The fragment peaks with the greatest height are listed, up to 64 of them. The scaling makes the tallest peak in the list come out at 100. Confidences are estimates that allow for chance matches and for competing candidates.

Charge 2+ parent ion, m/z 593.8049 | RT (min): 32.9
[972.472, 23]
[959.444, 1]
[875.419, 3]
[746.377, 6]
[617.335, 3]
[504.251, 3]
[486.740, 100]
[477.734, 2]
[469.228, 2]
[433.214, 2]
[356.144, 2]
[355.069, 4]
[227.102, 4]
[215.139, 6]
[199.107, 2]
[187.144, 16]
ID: TIPEELANGSR
Certainty: high, 99%
Modifications: none | Molecular formula: C49H83N15O19 | Theoretical neutral mass: 1185.5990 Da | Explained intensity: 97% | Cleavages seen: 6 of 10 | Residues whose order the peaks leave open: T1-I2, N8-R11
Fragment assignments: y4 = 433.214 | y5 +A = 504.251 | y6 +L = 617.335 | y7 +E = 746.377 | y8 +E = 875.419 | y9 +P = 972.472 | y9++ = 486.740 | b2 +TI = 215.139 | y9-H2O++ = 477.734 | a2 = 187.144 | int. PE-CO = 199.107 | int. PE = 227.102 | int. PEE = 356.144 | int. IPEE = 469.228

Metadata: The biological material was derived from Homo sapiens. Fragmentation was done with HCD.